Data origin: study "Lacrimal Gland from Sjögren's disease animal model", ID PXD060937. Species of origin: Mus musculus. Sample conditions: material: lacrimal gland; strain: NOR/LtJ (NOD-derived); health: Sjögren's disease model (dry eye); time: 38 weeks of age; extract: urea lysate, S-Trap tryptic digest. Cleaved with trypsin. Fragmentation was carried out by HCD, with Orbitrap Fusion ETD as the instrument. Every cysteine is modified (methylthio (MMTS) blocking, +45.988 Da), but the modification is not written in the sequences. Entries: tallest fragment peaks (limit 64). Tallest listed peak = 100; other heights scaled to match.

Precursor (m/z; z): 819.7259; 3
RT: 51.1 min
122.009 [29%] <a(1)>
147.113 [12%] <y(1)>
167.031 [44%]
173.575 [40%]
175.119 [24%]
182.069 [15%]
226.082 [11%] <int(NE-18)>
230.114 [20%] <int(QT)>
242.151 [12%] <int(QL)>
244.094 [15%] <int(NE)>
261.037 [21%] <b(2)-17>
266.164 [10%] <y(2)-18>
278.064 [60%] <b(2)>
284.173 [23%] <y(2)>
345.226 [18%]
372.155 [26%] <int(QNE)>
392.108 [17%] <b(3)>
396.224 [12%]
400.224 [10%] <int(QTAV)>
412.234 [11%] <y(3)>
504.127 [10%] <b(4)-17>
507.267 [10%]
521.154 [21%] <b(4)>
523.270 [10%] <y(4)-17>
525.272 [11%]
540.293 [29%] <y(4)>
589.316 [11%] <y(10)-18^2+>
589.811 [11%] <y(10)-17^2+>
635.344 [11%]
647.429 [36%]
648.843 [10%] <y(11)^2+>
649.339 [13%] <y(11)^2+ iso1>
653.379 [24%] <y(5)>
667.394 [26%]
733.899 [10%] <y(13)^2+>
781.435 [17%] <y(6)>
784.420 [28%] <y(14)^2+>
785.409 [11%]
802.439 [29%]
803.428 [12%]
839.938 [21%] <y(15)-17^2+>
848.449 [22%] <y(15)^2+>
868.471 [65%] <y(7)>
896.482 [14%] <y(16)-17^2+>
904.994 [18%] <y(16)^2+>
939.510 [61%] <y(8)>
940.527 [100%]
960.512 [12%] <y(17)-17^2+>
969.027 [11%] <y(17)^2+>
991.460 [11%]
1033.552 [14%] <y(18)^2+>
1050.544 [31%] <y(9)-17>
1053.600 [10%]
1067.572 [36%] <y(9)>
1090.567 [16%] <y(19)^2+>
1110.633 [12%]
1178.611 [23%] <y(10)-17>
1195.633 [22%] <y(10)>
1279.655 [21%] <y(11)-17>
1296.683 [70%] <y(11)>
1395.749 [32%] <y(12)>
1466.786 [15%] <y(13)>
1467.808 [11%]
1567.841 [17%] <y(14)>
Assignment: CQNEQLQTAVTQQASQIQQHK (confident)
PTMs: only the fixed ones | Chemical formula: C99H165N33O36S2 | Calculated mass: 2456.1536 Da | Error: +0.9 ppm | Matched intensity: 69% | Bond coverage: 19 of 20 | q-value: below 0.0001 | Protein: General vesicular transport factor p115 (Uso1, Q9Z1Z0) | Position in protein: 678-698